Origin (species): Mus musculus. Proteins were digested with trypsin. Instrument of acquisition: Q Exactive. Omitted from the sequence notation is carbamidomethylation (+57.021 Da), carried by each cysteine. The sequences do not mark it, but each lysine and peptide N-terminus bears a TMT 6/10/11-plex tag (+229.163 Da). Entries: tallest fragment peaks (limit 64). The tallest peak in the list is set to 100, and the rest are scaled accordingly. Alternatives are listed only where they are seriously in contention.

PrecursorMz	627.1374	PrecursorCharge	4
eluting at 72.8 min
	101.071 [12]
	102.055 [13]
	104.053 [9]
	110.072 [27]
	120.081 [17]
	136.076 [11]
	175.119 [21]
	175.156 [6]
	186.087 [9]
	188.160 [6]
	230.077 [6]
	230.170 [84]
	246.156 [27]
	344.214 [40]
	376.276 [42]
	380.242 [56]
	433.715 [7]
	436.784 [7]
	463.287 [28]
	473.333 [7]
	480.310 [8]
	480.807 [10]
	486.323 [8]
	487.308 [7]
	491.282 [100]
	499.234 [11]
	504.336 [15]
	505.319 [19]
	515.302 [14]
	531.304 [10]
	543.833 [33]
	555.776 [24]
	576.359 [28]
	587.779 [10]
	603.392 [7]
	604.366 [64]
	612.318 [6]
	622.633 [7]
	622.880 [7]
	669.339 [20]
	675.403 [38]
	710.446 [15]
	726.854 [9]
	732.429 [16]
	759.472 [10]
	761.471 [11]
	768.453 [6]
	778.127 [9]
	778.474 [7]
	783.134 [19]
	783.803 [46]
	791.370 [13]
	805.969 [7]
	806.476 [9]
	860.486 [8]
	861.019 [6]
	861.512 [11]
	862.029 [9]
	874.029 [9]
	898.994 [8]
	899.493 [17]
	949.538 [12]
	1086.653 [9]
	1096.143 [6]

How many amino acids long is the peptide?
It has 15 residues.

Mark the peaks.
y1 at 376.276, y2 at 504.336, y3 at 603.392, y5 at 761.471, y7 at 949.538, y9^2 at 710.446, y12^2 at 874.029, b3 at 759.472, b3^2 at 380.242, b4^2 at 436.784, b5^2 at 486.323, b6 at 1086.653, b6^2 at 543.833, y2-17 at 487.308, y4-17^2 at 344.214, p-18^4 at 622.633, p-17^4 at 622.880, Q immonium at 101.071, M immonium at 104.053, whole tag at 230.170

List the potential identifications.
KGDIVDIKGMGTVQK (confidence 99%)

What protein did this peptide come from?
Large ribosomal subunit protein eL21 (Rpl21, O09167), residues 36 to 50.

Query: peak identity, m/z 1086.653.
At m/z 1086.653: b6, corresponding to the first 6 residues (KGDIVD), charge 1+.